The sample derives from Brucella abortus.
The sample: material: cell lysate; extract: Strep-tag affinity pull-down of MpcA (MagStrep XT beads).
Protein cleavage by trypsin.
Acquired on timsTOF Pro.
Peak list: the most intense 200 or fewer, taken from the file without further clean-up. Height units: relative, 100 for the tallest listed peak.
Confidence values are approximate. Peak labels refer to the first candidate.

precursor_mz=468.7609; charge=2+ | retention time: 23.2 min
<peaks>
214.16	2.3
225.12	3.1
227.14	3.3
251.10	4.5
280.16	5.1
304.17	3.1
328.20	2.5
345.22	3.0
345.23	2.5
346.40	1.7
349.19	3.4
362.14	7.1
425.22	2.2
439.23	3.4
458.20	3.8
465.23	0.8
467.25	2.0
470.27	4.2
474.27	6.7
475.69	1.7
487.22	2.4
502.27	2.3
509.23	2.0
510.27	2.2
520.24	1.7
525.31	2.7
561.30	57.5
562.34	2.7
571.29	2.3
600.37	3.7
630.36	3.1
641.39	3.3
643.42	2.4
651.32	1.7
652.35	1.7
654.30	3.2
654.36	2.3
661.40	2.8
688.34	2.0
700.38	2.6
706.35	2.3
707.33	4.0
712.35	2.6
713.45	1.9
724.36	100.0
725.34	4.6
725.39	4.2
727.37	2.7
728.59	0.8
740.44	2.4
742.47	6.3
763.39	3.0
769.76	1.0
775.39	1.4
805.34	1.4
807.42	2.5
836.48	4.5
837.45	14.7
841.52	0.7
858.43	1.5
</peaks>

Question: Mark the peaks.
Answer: 345.23 y3, 474.27 y4, 561.30 y5, 724.36 y6, 837.45 y7, 328.20 y3-NH3, 706.35 y6-H2O, 251.10 int(YS)

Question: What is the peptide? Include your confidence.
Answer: VLYSEIGR 99%

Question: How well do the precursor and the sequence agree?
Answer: The m/z should be 468.7611 in theory, so the error is -0.4 ppm.

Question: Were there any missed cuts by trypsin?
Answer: Count: 0.

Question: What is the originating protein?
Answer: NADH-quinone oxidoreductase subunit D (nuoD, Q57DU8), residues 101 to 108.

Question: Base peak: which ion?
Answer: mz=724.36; ion=y6; description=the last 6 residues (YSEIGR), charge 1+